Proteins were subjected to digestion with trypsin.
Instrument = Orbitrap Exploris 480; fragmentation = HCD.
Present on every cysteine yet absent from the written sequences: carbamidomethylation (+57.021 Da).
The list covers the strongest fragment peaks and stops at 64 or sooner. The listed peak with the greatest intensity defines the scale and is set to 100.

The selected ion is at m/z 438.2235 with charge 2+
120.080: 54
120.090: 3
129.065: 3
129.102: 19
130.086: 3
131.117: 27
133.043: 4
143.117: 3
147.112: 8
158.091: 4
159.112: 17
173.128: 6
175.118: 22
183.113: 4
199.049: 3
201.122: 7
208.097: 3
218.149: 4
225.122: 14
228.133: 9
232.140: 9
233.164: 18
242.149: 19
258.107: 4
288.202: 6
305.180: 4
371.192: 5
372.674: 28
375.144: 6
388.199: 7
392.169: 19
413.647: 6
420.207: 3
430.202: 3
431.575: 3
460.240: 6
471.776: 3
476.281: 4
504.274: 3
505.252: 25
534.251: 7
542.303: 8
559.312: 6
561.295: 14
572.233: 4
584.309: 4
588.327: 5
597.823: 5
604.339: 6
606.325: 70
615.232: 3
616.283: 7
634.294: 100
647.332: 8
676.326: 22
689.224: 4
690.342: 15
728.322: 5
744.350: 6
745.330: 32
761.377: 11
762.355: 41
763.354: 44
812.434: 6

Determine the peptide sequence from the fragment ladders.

Neutral precursor mass: 874.432 Da, from m/z 438.2235 at charge 2+.

For the y series, read from the C-terminus and start from water plus a proton (19.018):
y1 175.118: +156.100 = R
y2 232.140: +57.022 = G
y3 392.169: +160.029 = C(+57.02)
y4 505.252: +113.083 = L/I
y5 634.294: +129.042 = E
y6 762.355: +128.061 = Q
Whole peptide (MH+) minus the last y ion: 113.08 = L/I

Take a proton (1.007) as the start and read the b series from the N-terminus:
b2 242.149: +241.142 = possibly L/I + Q
b3 371.192: +129.043 = E

The match is IQEICGR (calculated mass 874.433 Da). The masses do not tell L from I, so that choice is not read from the ladders.

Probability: 0.99
Explained peaks: 634.294 (y(5)); 762.355 (y(6)); 745.330 (y(6)-NH3); 372.674 (y(6)-H2O 2+); 505.252 (y(4)); 175.118 (y(1)); 392.169 (y(3)); 242.149 (b(2)); 225.122 (b(2)-NH3); 232.140 (y(2)); 616.283 (y(5)-H2O); 375.144 (y(3)-NH3); 371.192 (b(3)); 133.043 (immonium C(cam)); 258.107 (int QE); 158.091 (y(1)-NH3)